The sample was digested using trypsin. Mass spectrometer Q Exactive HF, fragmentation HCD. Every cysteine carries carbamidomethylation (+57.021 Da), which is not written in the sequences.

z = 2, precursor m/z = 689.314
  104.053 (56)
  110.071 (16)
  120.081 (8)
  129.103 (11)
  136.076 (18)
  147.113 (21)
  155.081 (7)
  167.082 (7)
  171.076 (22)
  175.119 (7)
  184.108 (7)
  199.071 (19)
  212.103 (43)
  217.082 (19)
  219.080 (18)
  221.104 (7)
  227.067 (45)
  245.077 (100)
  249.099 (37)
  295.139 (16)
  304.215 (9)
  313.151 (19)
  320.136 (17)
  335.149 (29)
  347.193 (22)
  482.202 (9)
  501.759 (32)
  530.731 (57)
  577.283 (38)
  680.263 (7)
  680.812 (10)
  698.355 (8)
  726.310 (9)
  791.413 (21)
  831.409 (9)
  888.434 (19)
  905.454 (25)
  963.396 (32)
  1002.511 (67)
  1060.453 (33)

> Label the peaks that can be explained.
147.113 y1, 347.193 y3, 577.283 y5, 791.413 y7, 905.454 y8, 1002.511 y9, 501.759 y9²⁺, 245.077 b2, 129.103 y1-H2O, 888.434 y8-NH3, 227.067 b2-H2O, 217.082 a2, 184.108 internal PN-CO, 212.103 internal PN, 295.139 internal PNT-H2O, 313.151 internal PNT, 104.053 imm. M

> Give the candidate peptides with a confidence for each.
1) EDMPNTLTEAEK: secure, 99%

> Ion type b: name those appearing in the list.
b2.

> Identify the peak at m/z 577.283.
Ion: y5. m/z: 577.283. Corresponds to the last 5 residues (TEAEK), charge 1+.